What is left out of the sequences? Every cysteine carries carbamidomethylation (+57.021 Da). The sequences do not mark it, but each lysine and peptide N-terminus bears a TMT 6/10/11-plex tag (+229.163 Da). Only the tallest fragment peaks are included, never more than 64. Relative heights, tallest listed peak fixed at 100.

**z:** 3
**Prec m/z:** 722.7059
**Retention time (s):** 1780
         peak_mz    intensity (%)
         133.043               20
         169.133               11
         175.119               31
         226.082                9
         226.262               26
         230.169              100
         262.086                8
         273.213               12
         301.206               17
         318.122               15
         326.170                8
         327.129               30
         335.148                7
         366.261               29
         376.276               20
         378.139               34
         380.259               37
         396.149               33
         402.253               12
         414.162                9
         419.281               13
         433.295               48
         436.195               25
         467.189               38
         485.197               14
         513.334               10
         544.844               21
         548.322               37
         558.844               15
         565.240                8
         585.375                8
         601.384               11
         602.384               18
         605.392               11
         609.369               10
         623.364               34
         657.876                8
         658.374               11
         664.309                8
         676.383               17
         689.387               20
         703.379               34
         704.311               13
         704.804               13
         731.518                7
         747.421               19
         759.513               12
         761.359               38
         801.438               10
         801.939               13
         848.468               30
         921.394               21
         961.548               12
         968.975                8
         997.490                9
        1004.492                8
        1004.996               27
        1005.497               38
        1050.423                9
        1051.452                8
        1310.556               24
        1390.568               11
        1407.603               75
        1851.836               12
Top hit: ATKPPYECPVETCR, 99%
Molecular formula: C88[13C]8H154N22[15N]2O28S2
Calculated mass: 2165.1015 Da
Precursor mass error: -2.6 ppm
Intensity explained: 47%
Bonds covered: 12 of 13
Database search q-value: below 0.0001
Order taken from the database: P5-Y6
Marked peaks:
cleaved tag	230.169
y11	1407.603
y6	761.359
b3++	380.259
b8++	703.379
b7++	623.364
y1	175.119
y3	436.195
y10	1310.556
y7	921.394
C(cam) immonium	133.043
b1	301.206
b6++	558.844
y2-NH3	318.122
b10++ isotope	801.939
y11++	704.311
b2	402.253
a1	273.213
b3	759.513
y11-NH3	1390.568
b10++	801.438
y8	1050.423
y4	565.240
y5	664.309
internal PVE	326.170
a3	731.518
y2	335.148

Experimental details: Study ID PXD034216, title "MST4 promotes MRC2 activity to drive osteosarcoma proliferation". Sample source (organism): Homo sapiens. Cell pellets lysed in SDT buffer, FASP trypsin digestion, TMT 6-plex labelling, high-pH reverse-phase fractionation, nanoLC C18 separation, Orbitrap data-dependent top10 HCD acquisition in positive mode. The sample: strain: SaOS-2; material: osteosarcoma cells; tmt mix: MST4 overexpression and empty vector control, three replicates each. Peptides were produced with trypsin as the protease. Acquisition: HCD on Orbitrap Fusion.